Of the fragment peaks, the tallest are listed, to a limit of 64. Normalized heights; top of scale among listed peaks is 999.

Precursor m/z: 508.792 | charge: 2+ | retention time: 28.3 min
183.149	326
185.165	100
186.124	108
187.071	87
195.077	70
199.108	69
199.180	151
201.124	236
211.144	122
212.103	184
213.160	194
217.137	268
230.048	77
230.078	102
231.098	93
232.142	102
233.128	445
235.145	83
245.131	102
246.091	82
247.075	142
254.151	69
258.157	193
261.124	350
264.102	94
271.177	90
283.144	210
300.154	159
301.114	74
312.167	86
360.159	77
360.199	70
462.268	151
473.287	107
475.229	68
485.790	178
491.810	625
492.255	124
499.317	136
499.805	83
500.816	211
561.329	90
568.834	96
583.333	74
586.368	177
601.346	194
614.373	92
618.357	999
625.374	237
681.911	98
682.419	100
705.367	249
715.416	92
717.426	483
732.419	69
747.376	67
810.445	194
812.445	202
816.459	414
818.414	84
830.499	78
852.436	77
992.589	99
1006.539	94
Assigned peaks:
462.268  y4
561.329  y5 +V
618.357  y6 +G
717.426  y7 +V
830.499  y8 +I
187.071  b2 +AD
300.154  b3 +I
271.177  y2-NH3
Interpretation: ADIVGVSSLR
How sure: 0.99
Mods: none; Chemical formula: C43H77N13O15; Calculated monoisotopic mass: 1015.5662 Da; Share of listed intensity explained: 20%; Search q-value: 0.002; Precursor neutral mass: 1015.569 Da; Order not fixed by the main ion series: A1-D2, S7-R10

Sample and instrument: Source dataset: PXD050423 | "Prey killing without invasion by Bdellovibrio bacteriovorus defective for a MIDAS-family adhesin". Experimental condition: organism: Escherichia coli prey with Bdellovibrio bacteriovorus predator; strain: B. bacteriovorus HD100 Δbd0875 on E. coli S17-1; material: empty bdelloplasts enriched by Percoll gradient; genotype: predator deletion of bd0875 (MIDAS adhesin). Proteolysis was carried out with trypsin. Spectra were acquired by HCD fragmentation; the instrument was Q Exactive.